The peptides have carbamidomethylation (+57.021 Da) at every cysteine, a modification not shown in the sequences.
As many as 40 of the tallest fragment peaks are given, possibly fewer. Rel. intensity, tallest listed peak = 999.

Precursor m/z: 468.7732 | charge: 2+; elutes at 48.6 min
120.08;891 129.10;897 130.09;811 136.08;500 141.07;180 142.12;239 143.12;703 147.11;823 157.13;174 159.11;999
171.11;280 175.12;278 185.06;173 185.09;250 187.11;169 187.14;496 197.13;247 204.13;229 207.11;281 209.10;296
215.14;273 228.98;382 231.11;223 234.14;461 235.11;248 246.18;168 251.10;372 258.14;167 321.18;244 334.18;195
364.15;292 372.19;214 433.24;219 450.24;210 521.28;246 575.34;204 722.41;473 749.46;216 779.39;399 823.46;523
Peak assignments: y_1 +K (147.11), y_2 +V (246.18), y_5 +DTL (575.34), y_6 +F (722.41), y_7 +T (823.46), b_2 +IT (215.14), y_1-H2O (129.10), y_1-NH3 (130.09), b_2-H2O (197.13), a_2 (187.14), int TFD (364.15), imm. F (120.08)
Candidate: ITFDTLVK, 98%
Mods: none
Molecular formula: C44H73N9O13
Monoisotopic mass: 935.5328 Da
Precursor mass error: -1.0 ppm
Matched intensity: 42%
Cleavages seen: 5 of 7
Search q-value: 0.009
Neutral mass: 935.532 Da

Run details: Sample details: organism: Metallosphaera javensis; material: whole cells; treatment: none (host monoculture). The proteins were cleaved with trypsin. Run on Orbitrap Exploris 480, fragmented with HCD.